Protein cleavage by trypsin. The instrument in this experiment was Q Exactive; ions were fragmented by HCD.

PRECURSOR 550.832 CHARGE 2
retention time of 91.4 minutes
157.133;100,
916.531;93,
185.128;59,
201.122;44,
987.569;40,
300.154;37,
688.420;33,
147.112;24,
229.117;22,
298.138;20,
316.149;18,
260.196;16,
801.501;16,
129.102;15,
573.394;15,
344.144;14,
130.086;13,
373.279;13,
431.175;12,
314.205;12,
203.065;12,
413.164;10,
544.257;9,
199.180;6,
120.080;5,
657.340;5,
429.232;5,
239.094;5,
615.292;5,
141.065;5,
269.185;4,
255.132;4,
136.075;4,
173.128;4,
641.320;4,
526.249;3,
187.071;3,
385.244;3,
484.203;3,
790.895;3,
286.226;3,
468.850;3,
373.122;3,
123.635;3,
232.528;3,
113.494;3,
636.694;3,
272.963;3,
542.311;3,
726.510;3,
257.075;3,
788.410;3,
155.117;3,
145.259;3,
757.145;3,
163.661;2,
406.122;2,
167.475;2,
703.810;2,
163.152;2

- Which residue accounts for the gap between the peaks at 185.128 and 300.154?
  They sit 115.026 apart, and that matches aspartate (D) (residue mass 115.027).

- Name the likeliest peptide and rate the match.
  - LADLDSLLIK | 0.99

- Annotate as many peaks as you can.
  129.102 = y1-H2O, 130.086 = y1-NH3, 147.112 = y1, 157.133 = a2, 173.128 = int. SL-CO, 185.128 = b2, 187.071 = int. AD, 201.122 = int. SL, 203.065 = int. DS, 229.117 = int. DL, 260.196 = y2, 298.138 = int. LDS-H2O, 300.154 = b3, 314.205 = int. SLL, 316.149 = int. LDS, 344.144 = int. DLD, 373.279 = y3, 429.232 = int. LDSL, 431.175 = int. DLDS, 542.311 = parent-NH3 2+, 573.394 = y5, 615.292 = b6, 688.420 = y6, 801.501 = y7, 916.531 = y8, 987.569 = y9

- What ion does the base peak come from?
  Ion a2 is the peak at m/z 157.133: the first 2 residues (LA), charge 1+, minus CO.